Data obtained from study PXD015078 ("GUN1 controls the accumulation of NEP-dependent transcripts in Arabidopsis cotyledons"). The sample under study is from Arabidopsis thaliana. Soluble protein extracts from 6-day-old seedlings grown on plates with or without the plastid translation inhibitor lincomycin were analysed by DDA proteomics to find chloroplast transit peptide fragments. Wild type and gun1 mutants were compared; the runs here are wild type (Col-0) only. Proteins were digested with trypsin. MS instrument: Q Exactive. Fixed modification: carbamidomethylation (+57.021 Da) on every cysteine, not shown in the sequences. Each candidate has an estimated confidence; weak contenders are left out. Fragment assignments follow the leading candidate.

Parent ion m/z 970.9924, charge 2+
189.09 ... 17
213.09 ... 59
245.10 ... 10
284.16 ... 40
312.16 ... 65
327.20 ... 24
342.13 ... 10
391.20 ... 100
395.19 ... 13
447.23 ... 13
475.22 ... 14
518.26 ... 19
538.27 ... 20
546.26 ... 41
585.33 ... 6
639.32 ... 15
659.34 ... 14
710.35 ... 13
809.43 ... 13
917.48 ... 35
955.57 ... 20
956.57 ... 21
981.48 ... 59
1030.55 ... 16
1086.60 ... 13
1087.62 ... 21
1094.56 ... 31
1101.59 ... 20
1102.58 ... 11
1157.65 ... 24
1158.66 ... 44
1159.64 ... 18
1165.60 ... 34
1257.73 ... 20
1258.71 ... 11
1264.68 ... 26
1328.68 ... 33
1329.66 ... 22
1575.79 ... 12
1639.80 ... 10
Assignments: 391.20 (y3); 538.27 (y4); 639.32 (y5); 710.35 (y6); 809.43 (y7); 981.48 (y9); 1094.56 (y10); 1165.60 (y11); 1328.68 (y12); 1639.80 (y15); 189.09 (b2); 327.20 (y3-CH4SO); 917.48 (y9-CH4SO); 1030.55 (y10-CH4SO); 1101.59 (y11-CH4SO); 284.16 (b3-H2O); 312.16 (int(PDV)); 475.22 (int(PDVY)); 546.26 (int(PDVYA)); 659.34 (int(PDVYAI))
Call: TSLPDVYAIGDVATFPM[Oxidation]K
Probability: 99%
Other candidates: none
PTMs: oxidation on M17
Molecular formula: C88H137N19O28S
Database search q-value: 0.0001
Neutral mass: 1939.970 Da
Order not shown by the fragments: T1-S2, P4-V6, G10-D11, P16-K18